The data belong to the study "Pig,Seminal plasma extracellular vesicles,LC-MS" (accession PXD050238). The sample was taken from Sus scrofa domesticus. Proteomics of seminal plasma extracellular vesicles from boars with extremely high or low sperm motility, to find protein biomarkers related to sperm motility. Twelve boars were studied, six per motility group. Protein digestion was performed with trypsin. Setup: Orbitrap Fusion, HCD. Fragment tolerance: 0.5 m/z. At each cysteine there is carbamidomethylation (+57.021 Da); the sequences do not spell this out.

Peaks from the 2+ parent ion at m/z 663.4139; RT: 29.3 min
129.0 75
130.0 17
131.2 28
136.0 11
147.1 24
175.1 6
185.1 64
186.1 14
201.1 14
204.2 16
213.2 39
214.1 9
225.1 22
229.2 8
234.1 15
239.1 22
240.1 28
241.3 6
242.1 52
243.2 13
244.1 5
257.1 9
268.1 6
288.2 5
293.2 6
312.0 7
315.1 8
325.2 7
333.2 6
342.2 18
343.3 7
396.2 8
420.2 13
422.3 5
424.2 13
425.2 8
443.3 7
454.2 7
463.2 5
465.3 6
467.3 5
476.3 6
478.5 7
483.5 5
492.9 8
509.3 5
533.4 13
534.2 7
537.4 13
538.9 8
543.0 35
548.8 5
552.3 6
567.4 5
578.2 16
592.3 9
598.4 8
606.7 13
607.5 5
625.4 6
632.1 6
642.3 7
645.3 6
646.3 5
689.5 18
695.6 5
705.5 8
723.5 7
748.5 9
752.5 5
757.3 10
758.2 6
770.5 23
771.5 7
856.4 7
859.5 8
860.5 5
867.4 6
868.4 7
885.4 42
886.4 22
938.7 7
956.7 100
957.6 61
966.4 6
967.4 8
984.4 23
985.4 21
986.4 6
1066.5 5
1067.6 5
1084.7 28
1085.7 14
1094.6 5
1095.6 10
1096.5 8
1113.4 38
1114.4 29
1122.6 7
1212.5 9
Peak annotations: 147.1: y1 +K, 234.1: y2 +S, 333.2: y3 +V, 420.2: y4 +S, 533.4: y5 +I, 689.5: y7 +GV, 859.5: y9 +GI, 956.7: y10 +P, 1084.7: y11 +K, 543.0: y11++, 1212.5: y12 +Q, 242.1: b2 +IQ, 467.3: b4 +KP, 129.0: y1-H2O, 315.1: y3-H2O, 938.7: y10-H2O, 1067.6: y11-NH3, 225.1: b2-NH3, 342.2: a3, 860.5: y9 isotope, 957.6: y10 isotope, 1085.7: y11 isotope
Top candidate: IQKPGIGVISVSK
How sure: near certain, 99%
Modifications: none | Precursor error: +4.1 ppm | Bonds covered: 10 of 12 | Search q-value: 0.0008 | Neutral mass: 1324.813 Da | Residues the ladder does not order: G5-I6, G7-V8